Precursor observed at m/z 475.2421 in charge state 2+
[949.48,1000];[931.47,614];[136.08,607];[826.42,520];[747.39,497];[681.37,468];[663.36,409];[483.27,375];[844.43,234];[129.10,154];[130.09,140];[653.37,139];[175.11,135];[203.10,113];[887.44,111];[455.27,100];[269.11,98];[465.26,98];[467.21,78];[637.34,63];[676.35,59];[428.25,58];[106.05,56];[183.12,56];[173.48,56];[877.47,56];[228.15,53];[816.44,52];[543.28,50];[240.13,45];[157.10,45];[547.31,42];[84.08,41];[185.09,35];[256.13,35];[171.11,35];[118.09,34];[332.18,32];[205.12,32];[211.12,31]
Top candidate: RAPGTPTYS - secure
Formula: C41H64N12O14
Theoretical neutral mass: 948.4665 Da
Precursor mass error: +3.3 ppm
Share of listed intensity explained: 49%
Backbone bonds with an ion: 4 of 8
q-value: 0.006
Protein: Myelin-associated neurite-outgrowth inhibitor (FAM168B, A1KXE4)
Protein's organism: Homo sapiens
Measured neutral mass: 948.470 Da
Identified fragments: 106.05 -> y1, 136.08 -> immonium Y, 211.12 -> b2-NH3, 228.15 -> b2, 256.13 -> internal-PGT, 269.11 -> y2, 332.18 -> b7-H2O^2, 455.27 -> a5, 465.26 -> b5-H2O, 467.21 -> y4, 483.27 -> b5, 653.37 -> a7, 663.36 -> b7-H2O, 681.37 -> b7, 816.44 -> a8, 826.42 -> b8-H2O, 844.43 -> b8

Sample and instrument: organism=Homo sapiens. Sample details: run type: fraction series; strain: SK-N-MC expressing HLA-A*02:01; material: cells; health: Ewing sarcoma; treatment: untreated; extract: HLA class I peptides (bb7.2 immunoprecipitation); fraction: 8. Which protease was used? None; the peptides were measured undigested. Measured on Orbitrap Fusion.